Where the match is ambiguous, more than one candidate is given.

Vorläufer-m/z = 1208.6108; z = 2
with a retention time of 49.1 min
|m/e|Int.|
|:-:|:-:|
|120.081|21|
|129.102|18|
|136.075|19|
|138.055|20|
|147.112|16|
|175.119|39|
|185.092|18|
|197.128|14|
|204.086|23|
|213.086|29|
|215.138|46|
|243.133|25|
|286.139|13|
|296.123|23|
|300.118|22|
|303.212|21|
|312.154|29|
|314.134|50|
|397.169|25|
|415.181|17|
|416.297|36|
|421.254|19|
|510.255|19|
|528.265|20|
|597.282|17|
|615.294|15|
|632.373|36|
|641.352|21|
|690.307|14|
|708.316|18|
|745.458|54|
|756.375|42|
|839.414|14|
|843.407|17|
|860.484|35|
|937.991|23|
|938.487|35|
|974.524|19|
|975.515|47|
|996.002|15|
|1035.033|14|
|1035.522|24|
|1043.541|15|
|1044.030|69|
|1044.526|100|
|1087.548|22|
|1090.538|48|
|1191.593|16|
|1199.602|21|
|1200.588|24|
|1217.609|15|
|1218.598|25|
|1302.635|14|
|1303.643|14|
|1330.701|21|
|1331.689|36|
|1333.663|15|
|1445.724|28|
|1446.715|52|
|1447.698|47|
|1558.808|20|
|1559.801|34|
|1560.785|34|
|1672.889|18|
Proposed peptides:
* EISPDTTLLDLQN(deam)N(deam)DISELRK (99%)
Mods: deamidation on N13 and deamidation on N14
Molecular formula: C102H170N26O41
Backbone bonds with an ion: 16 of 20
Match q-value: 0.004
Organism: Homo sapiens
Precursor neutral mass: 2415.207 Da
Residues whose order the peaks leave open: E1-I2, P4-D5, S17-E18
Labelled peaks: 147.11 = y1, 303.21 = y2, 416.30 = y3, 632.37 = y5, 745.46 = y6, 860.48 = y7, 975.52 = y8, 1090.54 = y9, 1218.60 = y10, 1331.69 = y11, 1446.72 = y12, 1559.80 = y13, 1672.89 = y14, 937.99 = y16++, 1044.03 = y18++, 1087.55 = y19++, 243.13 = b2, 129.10 = y1-H2O, 1200.59 = y10-H2O, 1035.03 = y18-H2O++, 1035.52 = y18-NH3++, 312.15 = b3-H2O, 839.41 = b8-H2O, 215.14 = a2, 1199.60 = precursor-H2O++, 185.09 = int. SP, 213.09 = int. PD, 296.12 = int. PDT-H2O, 300.12 = int. SPD, 314.13 = int. PDT, 415.18 = int. PDTT, 528.27 = int. PDTTL, 641.35 = int. PDTTLL, 938.49 = y16++ iso1, 1044.53 = y18++ iso1

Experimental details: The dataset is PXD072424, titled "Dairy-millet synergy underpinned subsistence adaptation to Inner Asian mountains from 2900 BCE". Sample: Homo sapiens. The sample: material: dental calculus; extract: EDTA demineralization, FASP tryptic digest. Digestion was done with trypsin. These spectra were measured on Q Exactive HF.